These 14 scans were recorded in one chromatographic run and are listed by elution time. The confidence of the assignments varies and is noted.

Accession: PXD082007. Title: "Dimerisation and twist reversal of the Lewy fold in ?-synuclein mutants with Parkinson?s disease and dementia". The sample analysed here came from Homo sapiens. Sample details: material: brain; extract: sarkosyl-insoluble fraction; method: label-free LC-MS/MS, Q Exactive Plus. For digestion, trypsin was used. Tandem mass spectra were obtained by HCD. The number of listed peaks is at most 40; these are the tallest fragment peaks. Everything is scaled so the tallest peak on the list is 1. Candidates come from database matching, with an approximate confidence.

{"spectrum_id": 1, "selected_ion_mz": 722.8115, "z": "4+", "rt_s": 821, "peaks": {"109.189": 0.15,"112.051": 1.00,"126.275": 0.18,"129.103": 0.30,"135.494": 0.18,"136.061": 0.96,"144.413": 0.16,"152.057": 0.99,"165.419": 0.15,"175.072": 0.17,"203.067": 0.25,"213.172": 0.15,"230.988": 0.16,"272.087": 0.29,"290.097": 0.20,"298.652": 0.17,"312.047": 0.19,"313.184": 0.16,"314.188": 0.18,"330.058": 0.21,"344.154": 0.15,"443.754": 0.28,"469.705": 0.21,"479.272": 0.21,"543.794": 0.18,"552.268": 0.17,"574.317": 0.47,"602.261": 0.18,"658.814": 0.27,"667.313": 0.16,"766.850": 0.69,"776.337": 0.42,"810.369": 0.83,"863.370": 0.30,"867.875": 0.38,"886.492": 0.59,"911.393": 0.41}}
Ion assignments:
y1-H2O: 129.103
internal SS: 175.072
internal SD: 203.067
internal SSD-H2O: 272.087
internal SSD: 290.097
internal PSK: 313.184
y9(2+): 443.754
y10(2+): 479.272
y11(2+): 543.794
y6: 574.317
y13(2+): 658.814
y15(2+): 766.850
b8: 776.337
y16(2+): 810.369
b9: 863.370
y17(2+): 867.875
y9: 886.492
y18(2+): 911.393
Leading candidate: KAAESSSDSSDSDSSEDDEAPSKPAGTTK as its M+2 isotope - fairly high
Share of listed intensity explained: 53% | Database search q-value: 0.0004 | Stretches of unproven order: K1-D8, S10-D11, S15-E16, P21-K23, P24-K29

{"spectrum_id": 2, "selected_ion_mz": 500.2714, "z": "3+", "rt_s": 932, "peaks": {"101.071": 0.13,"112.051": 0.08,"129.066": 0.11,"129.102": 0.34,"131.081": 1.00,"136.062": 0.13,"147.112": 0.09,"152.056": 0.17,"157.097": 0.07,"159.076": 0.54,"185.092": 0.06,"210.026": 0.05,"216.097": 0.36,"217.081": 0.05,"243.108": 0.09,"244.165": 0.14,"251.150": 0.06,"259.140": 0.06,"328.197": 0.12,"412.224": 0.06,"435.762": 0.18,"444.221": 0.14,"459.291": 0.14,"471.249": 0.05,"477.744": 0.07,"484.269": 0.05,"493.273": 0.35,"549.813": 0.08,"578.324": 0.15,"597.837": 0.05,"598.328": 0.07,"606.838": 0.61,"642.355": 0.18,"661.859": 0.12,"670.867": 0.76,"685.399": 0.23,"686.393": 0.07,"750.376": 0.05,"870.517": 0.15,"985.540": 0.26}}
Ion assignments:
internal AG-CO: 101.071
internal AG: 129.066
y1-H2O: 129.102
a2: 131.081
y1: 147.112
y3-H2O(2+): 157.097
b2: 159.076
internal SP: 185.092
b3: 216.097
internal GAGG: 243.108
y2: 244.165
y8(2+): 435.762
y9-H2O(2+): 484.269
y9(2+): 493.273
y10(2+): 549.813
y11(2+): 578.324
y12-H2O(2+): 597.837
y12-NH3(2+): 598.328
y12(2+): 606.838
y13(2+): 642.355
y14-H2O(2+): 661.859
y14(2+): 670.867
y6: 685.399
y8: 870.517
y9: 985.540
Leading candidate: SAGAGGIDGKPRTSPK - high
Share of listed intensity explained: 83% | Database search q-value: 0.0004 | Termini: one end was not made by the enzyme | Stretches of unproven order: S1-A2, G9-K10, P11-S14

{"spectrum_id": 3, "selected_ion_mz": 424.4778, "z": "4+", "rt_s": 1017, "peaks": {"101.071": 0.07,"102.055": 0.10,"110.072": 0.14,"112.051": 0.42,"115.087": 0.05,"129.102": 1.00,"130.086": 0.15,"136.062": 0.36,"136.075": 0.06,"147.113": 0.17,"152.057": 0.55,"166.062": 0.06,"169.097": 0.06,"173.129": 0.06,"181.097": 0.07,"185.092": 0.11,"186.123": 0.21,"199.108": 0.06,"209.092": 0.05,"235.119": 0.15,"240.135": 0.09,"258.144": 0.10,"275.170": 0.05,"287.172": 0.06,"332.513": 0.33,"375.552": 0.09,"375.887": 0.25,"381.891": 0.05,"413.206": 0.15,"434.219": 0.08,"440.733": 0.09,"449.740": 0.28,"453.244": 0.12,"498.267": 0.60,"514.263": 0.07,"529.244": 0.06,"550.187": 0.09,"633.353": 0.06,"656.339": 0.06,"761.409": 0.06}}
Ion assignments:
immonium Q: 101.071
immonium E: 102.055
immonium H: 110.072
y1-H2O: 129.102
y1-NH3: 130.086
y1: 147.113
b2-NH3: 169.097
b2: 186.123
y2-NH3: 258.144
y2: 275.170
b3: 287.172
y8(3+): 332.513
internal PSLD: 413.206
y7-H2O(2+): 440.733
y7(2+): 449.740
b5-H2O: 453.244
y8(2+): 498.267
y5: 633.353
y6: 761.409
Leading candidate: GKTPSLDPHQTKEQK as its M+1 isotope - high
Share of listed intensity explained: 57% | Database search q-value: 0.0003 | Stretches of unproven order: G1-K2, P4-D7, T11-E13

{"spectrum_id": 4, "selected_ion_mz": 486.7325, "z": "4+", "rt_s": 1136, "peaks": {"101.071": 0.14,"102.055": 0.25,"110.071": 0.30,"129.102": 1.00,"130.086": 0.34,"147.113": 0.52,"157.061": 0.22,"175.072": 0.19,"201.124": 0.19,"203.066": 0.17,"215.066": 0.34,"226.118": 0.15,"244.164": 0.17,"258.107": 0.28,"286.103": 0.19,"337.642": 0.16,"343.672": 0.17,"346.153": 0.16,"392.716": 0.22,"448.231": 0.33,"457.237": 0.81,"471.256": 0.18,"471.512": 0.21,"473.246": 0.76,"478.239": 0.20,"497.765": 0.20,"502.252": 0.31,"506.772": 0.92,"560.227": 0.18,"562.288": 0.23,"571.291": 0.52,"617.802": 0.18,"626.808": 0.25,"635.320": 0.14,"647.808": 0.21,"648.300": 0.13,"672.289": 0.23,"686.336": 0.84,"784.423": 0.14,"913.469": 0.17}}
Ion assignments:
immonium Q: 101.071
immonium E: 102.055
immonium H: 110.071
y1-H2O: 129.102
y1-NH3: 130.086
y1: 147.113
a2: 175.072
b2: 203.066
internal QE: 258.107
b7(2+): 337.642
y6(2+): 392.716
y7-H2O(2+): 448.231
y7(2+): 457.237
y8-H2O(2+): 497.765
y8(2+): 506.772
b6: 560.227
y9-H2O(2+): 562.288
y9(2+): 571.291
y10-NH3(2+): 626.808
y10(2+): 635.320
y6: 784.423
y7: 913.469
Leading candidate: SN(+0.98)KDGGNQEVEIARC(+57.02)HK as its M+1 isotope - fairly high
Share of listed intensity explained: 61% | Stretches of unproven order: S1-N2, K3-G6, I12-H16

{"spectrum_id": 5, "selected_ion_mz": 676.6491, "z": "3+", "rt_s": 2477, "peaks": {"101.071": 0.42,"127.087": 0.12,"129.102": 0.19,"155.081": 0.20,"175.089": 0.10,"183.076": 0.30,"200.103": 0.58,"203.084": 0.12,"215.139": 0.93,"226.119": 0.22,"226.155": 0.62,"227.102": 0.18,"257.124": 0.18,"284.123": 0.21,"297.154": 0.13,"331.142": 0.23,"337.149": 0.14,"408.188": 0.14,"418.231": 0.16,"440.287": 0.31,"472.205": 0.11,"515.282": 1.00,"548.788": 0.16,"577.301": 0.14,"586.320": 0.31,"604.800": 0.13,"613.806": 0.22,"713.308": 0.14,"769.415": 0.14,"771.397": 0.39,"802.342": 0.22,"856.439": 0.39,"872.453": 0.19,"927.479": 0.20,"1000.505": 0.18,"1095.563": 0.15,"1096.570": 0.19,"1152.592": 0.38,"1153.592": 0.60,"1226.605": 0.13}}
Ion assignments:
immonium Q: 101.071
y1-H2O: 129.102
a2: 175.089
b2: 203.084
internal GQA: 257.124
internal PEG: 284.123
internal AQP: 297.154
b3: 331.142
y4: 418.231
internal PDSTA: 472.205
y5: 515.282
y6: 586.320
y13-H2O(2+): 604.800
y13(2+): 613.806
y8: 771.397
b8: 802.342
y9: 872.453
y11: 1000.505
y13: 1226.605
Leading candidate: MAQPDSTAPEGATGQAPPSSK - fairly high
Share of listed intensity explained: 43% | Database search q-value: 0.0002 | Termini: one end was not made by the enzyme | Stretches of unproven order: M1-A2, P4-A8, P9-E10, G11-A12, G14-Q15, P18-K21

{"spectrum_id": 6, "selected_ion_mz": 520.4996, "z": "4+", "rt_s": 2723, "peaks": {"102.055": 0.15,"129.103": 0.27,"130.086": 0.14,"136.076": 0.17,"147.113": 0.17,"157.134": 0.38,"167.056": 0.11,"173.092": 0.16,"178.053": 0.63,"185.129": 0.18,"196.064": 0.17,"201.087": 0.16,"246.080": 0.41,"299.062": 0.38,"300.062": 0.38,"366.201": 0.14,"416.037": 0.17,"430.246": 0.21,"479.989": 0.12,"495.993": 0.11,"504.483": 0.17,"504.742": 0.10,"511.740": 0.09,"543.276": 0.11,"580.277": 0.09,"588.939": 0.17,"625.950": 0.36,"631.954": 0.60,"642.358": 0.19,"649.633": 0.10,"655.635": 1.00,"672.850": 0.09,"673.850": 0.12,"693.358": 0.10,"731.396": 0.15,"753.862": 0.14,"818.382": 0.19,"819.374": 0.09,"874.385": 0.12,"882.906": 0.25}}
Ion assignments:
immonium E: 102.055
y1-H2O: 129.103
y1-NH3: 130.086
y1: 147.113
a2: 157.134
internal AE-CO: 173.092
b2: 185.129
internal AE: 201.087
y7(2+): 430.246
y9-H2O(2+): 543.276
y14(3+): 588.939
y15(3+): 631.954
y16(3+): 655.635
y12(2+): 753.862
y13(2+): 818.382
y14-NH3(2+): 874.385
y14(2+): 882.906
Leading candidate: LAEEESC(+57.02)REDVTRVC(+57.02)PK as its M+1 isotope - fairly high
Share of listed intensity explained: 50% | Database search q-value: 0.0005 | Stretches of unproven order: S6-D10, V11-P16

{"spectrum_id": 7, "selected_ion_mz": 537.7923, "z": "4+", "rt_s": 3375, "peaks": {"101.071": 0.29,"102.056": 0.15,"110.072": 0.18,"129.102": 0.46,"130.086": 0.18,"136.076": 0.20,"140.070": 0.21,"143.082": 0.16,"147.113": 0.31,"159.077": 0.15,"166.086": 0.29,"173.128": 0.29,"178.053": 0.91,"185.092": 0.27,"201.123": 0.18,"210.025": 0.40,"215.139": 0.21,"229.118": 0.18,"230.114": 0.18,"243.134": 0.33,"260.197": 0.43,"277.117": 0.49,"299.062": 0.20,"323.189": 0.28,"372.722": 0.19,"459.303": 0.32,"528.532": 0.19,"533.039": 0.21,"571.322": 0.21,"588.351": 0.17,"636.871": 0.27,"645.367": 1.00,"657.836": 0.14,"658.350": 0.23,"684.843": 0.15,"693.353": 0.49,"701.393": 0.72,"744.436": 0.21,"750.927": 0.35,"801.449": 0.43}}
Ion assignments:
a1: 101.071
immonium E: 102.056
y1-H2O: 129.102
y1-NH3: 130.086
y1: 147.113
internal TV-CO: 173.128
internal TV: 201.123
internal VE: 229.118
b2: 230.114
y6(2+): 323.189
y7(2+): 372.722
y4: 459.303
prec-H2O(4+): 533.039
y5-NH3: 571.322
y5: 588.351
y12(2+): 636.871
y6: 645.367
b12-H2O(2+): 657.836
b13-H2O(2+): 693.353
y13(2+): 701.393
y7: 744.436
y14(2+): 750.927
y15(2+): 801.449
Leading candidate: QTSTQTVETRTVAVGEGRVK as its M+1 isotope - high
Share of listed intensity explained: 59% | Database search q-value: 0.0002 | Stretches of unproven order: Q1-T2, S3-Q5, T9-A13, G17-V19

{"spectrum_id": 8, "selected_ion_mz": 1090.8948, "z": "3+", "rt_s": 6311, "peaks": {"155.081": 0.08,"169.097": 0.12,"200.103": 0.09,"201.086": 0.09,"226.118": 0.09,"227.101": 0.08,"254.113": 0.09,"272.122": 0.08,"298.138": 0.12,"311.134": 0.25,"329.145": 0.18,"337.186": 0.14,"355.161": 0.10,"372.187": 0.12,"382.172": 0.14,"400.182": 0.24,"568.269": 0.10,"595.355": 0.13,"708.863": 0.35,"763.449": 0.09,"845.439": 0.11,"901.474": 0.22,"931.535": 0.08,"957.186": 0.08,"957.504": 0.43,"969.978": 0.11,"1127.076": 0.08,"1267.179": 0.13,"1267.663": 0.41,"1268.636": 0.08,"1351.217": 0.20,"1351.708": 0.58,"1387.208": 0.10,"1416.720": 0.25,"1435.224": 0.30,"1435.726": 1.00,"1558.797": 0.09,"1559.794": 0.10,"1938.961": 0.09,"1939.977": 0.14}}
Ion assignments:
internal PG: 155.081
internal AP: 169.097
internal AAG: 200.103
b2: 201.086
internal GAP: 226.118
b3-H2O: 254.113
b3: 272.122
b4-H2O: 311.134
b4: 329.145
internal APAP: 337.186
internal PADA: 355.161
a5: 372.187
b5-H2O: 382.172
b5: 400.182
b7: 568.269
y15(2+): 708.863
y21(2+): 969.978
y24(2+): 1127.076
y27(2+): 1267.663
y29(2+): 1351.708
y30(2+): 1387.208
y15: 1416.720
y31(2+): 1435.726
y17: 1558.797
y17 isotope: 1559.794
y21: 1938.961
y21 isotope: 1939.977
Leading candidate: EAAGAPAPAPLAGQ(+0.98)KPPADAAPGGGSGALSRPGFEK as its M+1 isotope - medium; alternatively EAAGAPAPAPLAGQKPPADAAPGGGSGALSRPGFEK as its M+2 isotope - very low
The 1 Da shift has two readings: isotope or deamidation.

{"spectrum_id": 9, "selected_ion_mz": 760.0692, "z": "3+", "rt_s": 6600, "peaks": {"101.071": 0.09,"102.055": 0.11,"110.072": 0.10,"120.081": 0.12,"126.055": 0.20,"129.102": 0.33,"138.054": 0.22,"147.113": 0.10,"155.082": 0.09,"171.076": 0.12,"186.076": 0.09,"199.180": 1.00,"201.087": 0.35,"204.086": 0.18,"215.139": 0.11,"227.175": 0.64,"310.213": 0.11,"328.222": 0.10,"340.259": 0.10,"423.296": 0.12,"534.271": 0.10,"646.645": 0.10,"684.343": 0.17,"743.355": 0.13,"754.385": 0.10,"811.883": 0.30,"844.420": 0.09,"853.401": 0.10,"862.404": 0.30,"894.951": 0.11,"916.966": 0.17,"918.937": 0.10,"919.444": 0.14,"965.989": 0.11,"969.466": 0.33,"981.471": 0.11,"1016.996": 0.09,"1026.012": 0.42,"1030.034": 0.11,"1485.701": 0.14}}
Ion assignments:
immonium E: 102.055
immonium H: 110.072
a2: 199.180
y2-H2O: 201.087
internal LT: 215.139
b2: 227.175
internal ILT-H2O: 310.213
internal ILT: 328.222
b3: 340.259
b4-H2O: 423.296
y17(3+): 646.645
y18(3+): 684.343
y13(2+): 743.355
y14(2+): 811.883
y15-H2O(2+): 853.401
y15(2+): 862.404
y16(2+): 918.937
y16(2+) isotope: 919.444
b17(2+): 965.989
y17(2+): 969.466
y18-H2O(2+): 1016.996
y18(2+): 1026.012
b18(2+): 1030.034
y13: 1485.701
Leading candidate: LILTLTHGTAVC(+57.02)TRTYEKEA as its M+1 isotope - fairly high
Share of listed intensity explained: 70% | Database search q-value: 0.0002 | Stretches of unproven order: G8-E17, E19-A20

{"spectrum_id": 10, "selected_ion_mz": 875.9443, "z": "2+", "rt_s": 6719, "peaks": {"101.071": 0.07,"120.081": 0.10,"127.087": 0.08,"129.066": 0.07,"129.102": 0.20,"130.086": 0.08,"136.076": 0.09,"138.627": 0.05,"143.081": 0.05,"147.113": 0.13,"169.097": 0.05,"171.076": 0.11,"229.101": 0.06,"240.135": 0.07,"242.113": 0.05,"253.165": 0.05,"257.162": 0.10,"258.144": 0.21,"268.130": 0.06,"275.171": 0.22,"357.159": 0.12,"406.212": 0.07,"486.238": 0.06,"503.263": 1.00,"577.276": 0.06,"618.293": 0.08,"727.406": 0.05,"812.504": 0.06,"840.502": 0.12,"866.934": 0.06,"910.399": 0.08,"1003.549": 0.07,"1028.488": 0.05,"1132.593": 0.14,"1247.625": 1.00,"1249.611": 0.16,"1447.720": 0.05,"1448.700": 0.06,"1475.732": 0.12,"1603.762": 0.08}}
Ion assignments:
immonium Q: 101.071
y1-H2O: 129.102
y1-NH3: 130.086
immonium Y: 136.076
y1: 147.113
internal PM: 229.101
b2-NH3: 253.165
y2-H2O: 257.162
y2-NH3: 258.144
y2: 275.171
internal PMQ: 357.159
y3: 406.212
y4-NH3: 486.238
y4: 503.263
y5: 618.293
b6: 727.406
a7: 812.504
b7: 840.502
prec-NH3(2+): 866.934
y7: 910.399
b8: 1003.549
b9: 1132.593
b10: 1247.625
a12: 1447.720
b12: 1475.732
b13: 1603.762
Leading candidate: IRLSEQIYEDPMQK as its M+1 isotope - high
Share of listed intensity explained: 81% | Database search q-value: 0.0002 | Stretches of unproven order: I1-Q6

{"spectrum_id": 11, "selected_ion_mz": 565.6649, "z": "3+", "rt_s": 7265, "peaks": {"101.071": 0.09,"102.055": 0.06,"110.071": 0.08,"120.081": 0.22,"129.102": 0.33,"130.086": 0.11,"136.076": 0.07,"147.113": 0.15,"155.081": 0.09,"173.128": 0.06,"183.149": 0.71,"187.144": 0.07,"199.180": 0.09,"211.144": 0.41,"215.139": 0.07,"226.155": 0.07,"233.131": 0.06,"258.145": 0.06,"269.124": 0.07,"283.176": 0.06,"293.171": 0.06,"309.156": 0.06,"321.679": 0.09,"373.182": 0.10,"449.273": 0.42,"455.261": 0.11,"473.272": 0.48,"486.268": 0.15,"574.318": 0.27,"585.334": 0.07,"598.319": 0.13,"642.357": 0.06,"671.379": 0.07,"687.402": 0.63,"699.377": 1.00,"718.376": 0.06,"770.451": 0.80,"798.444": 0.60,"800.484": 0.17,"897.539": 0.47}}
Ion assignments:
immonium Q: 101.071
y1-H2O: 129.102
y1-NH3: 130.086
y1: 147.113
internal PI-CO: 183.149
internal IT-CO: 187.144
internal PI: 211.144
internal IT: 215.139
y2-NH3: 258.145
b5(2+): 293.171
b6(2+): 321.679
b3: 373.182
y8(2+): 449.273
y4-H2O: 455.261
y4: 473.272
b4: 486.268
y5: 574.318
b5: 585.334
b6: 642.357
a7: 671.379
y6: 687.402
b7: 699.377
a8: 770.451
b8: 798.444
y7: 800.484
y8: 897.539
Leading candidate: RTDIVGGVPIITPTQK - high
Share of listed intensity explained: 87% | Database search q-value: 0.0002 | Termini: one end was not made by the enzyme | Stretches of unproven order: R1-D3, P13-Q15

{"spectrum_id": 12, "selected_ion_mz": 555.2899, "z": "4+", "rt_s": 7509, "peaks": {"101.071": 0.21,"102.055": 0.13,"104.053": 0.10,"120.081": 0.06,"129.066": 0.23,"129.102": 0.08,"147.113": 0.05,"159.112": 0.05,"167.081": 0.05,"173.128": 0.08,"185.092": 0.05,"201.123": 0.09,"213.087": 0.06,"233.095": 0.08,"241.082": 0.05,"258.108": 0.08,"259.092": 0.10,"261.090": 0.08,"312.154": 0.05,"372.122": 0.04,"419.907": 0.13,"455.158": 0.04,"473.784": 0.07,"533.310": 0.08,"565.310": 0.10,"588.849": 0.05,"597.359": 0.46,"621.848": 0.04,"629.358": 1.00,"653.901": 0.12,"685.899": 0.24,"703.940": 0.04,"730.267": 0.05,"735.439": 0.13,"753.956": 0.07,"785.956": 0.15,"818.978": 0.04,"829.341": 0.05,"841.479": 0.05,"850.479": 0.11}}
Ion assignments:
a2: 101.071
immonium E: 102.055
immonium M: 104.053
b2: 129.066
y1-H2O: 129.102
y1: 147.113
y3(2+): 159.112
internal TV-CO: 173.128
internal TV: 201.123
internal EM-CO: 233.095
internal EE-H2O: 241.082
b3: 258.108
internal EE: 259.092
internal EM: 261.090
internal PVD: 312.154
y11(3+): 419.907
y8(2+): 473.784
y11-CH4SO(2+): 597.359
y11(2+): 629.358
y12-CH4SO(2+): 653.901
y12(2+): 685.899
b7-H2O: 730.267
y13(2+): 735.439
y14-CH4SO(2+): 753.956
y14(2+): 785.956
b8-H2O: 829.341
y15-H2O(2+): 841.479
y15(2+): 850.479
Leading candidate: GAEEMETVIPVDVM(+15.99)RRAGIK as its M+1 isotope - fairly high
Share of listed intensity explained: 86% | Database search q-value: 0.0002 | Stretches of unproven order: G1-A2, E4-M5, P10-D12, V13-A17, G18-I19

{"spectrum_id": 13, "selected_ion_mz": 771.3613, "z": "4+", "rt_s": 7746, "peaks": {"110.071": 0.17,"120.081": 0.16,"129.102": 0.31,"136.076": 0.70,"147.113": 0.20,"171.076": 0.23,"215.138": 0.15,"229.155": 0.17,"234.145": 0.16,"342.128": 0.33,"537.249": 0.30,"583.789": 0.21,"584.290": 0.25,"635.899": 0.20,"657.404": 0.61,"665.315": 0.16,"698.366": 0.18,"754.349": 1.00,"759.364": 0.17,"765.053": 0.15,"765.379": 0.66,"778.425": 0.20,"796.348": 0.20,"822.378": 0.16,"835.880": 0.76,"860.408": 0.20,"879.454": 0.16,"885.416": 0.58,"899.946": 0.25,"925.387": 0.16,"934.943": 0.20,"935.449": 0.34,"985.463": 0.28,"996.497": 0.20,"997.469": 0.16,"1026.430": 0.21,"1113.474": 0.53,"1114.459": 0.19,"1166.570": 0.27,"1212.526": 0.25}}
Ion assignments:
immonium H: 110.071
y1-H2O: 129.102
immonium Y: 136.076
y1: 147.113
y2: 234.145
internal PED: 342.128
y5: 537.249
b10(2+): 583.789
b10(2+) isotope: 584.290
y6: 665.315
b13(2+): 754.349
b7: 778.425
y7: 796.348
b14(2+): 835.880
b15(2+): 885.416
y8: 925.387
b16(2+): 934.943
b16(2+) isotope: 935.449
y9: 1026.430
y10: 1113.474
b10: 1166.570
y11: 1212.526
Leading candidate: NHARVTVVC(+57.02)EPEDYVVVSTEMQSSESK as its M+2 isotope - high
Share of listed intensity explained: 64% | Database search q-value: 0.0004 | Stretches of unproven order: N1-V7, V8-E10, P11-D13, S23-E25

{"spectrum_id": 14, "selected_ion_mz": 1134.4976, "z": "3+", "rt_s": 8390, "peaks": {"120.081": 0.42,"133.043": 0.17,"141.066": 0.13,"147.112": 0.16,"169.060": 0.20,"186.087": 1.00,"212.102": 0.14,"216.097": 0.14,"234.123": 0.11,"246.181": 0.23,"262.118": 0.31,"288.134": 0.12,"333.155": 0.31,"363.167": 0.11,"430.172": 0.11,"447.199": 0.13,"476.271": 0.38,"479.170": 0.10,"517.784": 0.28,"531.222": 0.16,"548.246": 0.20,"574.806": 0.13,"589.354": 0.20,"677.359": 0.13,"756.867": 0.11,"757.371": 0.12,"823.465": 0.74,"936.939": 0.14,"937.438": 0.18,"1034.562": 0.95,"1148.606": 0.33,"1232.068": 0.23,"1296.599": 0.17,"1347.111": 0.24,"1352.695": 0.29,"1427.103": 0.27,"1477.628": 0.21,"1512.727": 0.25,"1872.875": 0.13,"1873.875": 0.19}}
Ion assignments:
immonium F: 120.081
immonium C(cam): 133.043
y1: 147.112
b2-NH3: 169.060
b2: 186.087
internal NP: 212.102
internal NT: 216.097
internal NF-CO: 234.123
y2: 246.181
internal NF: 262.118
b3: 333.155
internal FNT: 363.167
b4-NH3: 430.172
b4: 447.199
y4: 476.271
internal C(+57.02)GFN: 479.170
y9(2+): 517.784
b5-NH3: 531.222
b5: 548.246
y10(2+): 574.806
y5: 589.354
internal PHLTEV: 677.359
y13(2+): 756.867
y13(2+) isotope: 757.371
y7: 823.465
y16(2+): 936.939
y16(2+) isotope: 937.438
y9: 1034.562
y10: 1148.606
y21(2+): 1232.068
y23(2+): 1347.111
y12: 1352.695
y25(2+): 1477.628
y13: 1512.727
y16: 1872.875
y16 isotope: 1873.875
Leading candidate: ANFNTC(+57.02)TEC(+57.02)Q(+0.98)TTVC(+57.02)SLC(+57.02)GFNPNPHLTEVK as its M+1 isotope - fairly high
Share of listed intensity explained: 93% | Stretches of unproven order: A1-N2, T7-E8, C9-V13, C14-L16, G18-F19, P21-N22, P23-H24, T26-E27